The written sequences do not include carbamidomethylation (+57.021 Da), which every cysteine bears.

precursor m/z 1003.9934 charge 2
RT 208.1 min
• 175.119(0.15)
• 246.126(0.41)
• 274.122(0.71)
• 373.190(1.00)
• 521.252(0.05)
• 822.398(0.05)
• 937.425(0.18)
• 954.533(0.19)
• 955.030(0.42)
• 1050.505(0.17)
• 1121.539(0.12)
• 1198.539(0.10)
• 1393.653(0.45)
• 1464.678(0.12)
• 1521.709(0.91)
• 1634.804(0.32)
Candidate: CLVIGAGNTAIDMAVQMSR (prob. 60%); or CIVLGAGNTAIDMAVQM(ox)AR (prob. 35%)
More than one peptide fits the precursor and some of the fragments.
Assignments (first sequence): 175.12 is y1 | 246.13 is a2 | 274.12 is b2 | 373.19 is b3 | 521.25 is y4 | 822.40 is y7 | 937.43 is y8 | 1050.51 is y9 | 1121.54 is y10 | 1393.65 is y13 | 1464.68 is y14 | 1521.71 is y15 | 1634.80 is y16

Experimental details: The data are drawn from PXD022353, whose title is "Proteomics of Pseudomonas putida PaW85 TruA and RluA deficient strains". The sample was taken from Pseudomonas putida KT2440. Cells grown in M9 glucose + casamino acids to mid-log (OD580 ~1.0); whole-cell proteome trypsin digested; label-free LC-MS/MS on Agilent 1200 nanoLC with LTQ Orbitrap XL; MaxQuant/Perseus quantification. Experimental condition: strain: PaW85 (KT2440 isogenic); material: whole cells; genotype: rluA deletion; medium: M9 glucose + casamino acids; time: mid-log phase. Digestion was done with trypsin. MS/MS acquired on LTQ Orbitrap XL.